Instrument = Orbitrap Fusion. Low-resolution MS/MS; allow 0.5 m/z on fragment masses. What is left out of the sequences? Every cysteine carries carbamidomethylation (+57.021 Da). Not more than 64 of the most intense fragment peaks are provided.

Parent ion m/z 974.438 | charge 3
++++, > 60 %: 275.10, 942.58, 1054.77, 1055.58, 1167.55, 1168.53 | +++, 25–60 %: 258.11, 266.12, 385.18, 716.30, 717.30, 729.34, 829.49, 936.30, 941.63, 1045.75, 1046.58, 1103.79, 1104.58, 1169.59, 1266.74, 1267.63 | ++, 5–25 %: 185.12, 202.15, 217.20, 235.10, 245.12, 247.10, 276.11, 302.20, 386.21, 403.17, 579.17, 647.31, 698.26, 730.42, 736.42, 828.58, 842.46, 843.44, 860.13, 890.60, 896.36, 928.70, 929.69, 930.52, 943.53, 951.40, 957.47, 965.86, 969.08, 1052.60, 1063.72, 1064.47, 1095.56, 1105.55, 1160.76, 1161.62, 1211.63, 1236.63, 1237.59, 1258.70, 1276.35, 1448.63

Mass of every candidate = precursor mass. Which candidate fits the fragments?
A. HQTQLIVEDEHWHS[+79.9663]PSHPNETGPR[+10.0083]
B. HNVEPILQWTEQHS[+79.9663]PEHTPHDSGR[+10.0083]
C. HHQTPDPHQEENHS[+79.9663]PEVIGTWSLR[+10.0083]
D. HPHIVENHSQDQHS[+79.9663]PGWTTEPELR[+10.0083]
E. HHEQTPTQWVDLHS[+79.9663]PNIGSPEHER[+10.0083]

C fits best.

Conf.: fairly confident, 95%
Fragment ions: y17++ or y18-H3PO4++ (1054.77) | b2 (275.10) | y10 (1167.55) | y10 13C (1168.53) | b6 (716.30) | y3 (385.18) | y18++ (1103.79) | y6 (729.34) | y11-H3PO4 (1236.63) | y7 (842.46) | y20-H3PO4++ or y19++ (1160.76) | y1 (185.12) | y11-H3PO4 13C (1237.59) | y7 13C (843.44) | b3 (403.17) | b6-H2O (698.26) | b3++ (202.15) | y12++ (736.42) | y9-H2O (1052.60) | y6 13C (730.42) | a2 (247.10)